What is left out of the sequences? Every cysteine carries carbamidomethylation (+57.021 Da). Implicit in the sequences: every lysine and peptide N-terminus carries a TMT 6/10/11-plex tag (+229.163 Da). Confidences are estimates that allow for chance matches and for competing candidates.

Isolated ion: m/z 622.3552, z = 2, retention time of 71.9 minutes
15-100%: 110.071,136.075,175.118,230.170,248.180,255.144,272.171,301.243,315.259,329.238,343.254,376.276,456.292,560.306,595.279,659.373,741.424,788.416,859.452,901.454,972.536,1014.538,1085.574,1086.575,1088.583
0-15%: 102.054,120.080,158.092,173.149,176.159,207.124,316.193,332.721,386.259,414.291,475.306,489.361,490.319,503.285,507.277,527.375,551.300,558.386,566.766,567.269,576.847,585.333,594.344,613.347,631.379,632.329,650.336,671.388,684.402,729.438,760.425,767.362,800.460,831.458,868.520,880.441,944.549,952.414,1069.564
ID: LCGVEALPR, 99%
Molecular formula: C51[13C]4H95N14[15N]O15S
Monoisotopic mass: 1242.6957 Da
Share of listed intensity explained: 53%
Backbone bonds with an ion: 8 of 8
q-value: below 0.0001
Protein match: Phosphatidic acid phosphatase type 2/haloperoxidase domain-containing protein (SGPP1, A0ABI7ZJA2)
Neutral mass: 1242.696 Da
Stretches of unproven order: none
Annotation:
- imm E, 102.05
- y1-NH3, 158.09
- y1, 175.12
- whole tag, 230.17
- y2-NH3, 255.14
- y2, 272.17
- a1, 315.26
- b1, 343.25
- y4, 456.29
- b2, 503.29
- b3, 560.31
- y5, 585.33
- prec-H2O^2+, 613.35
- a4, 631.38
- b4, 659.37
- y6, 684.40
- y7, 741.42
- a5, 760.43
- b5, 788.42
- a6, 831.46
- b6, 859.45
- y8, 901.45
- b7, 972.54

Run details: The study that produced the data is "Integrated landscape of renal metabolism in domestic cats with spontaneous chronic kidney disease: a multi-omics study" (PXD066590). Source species: Felis catus. Recorded for this sample: material: kidney cortex. Proteins were cut into peptides with trypsin. Acquisition instrument: Orbitrap Fusion Lumos.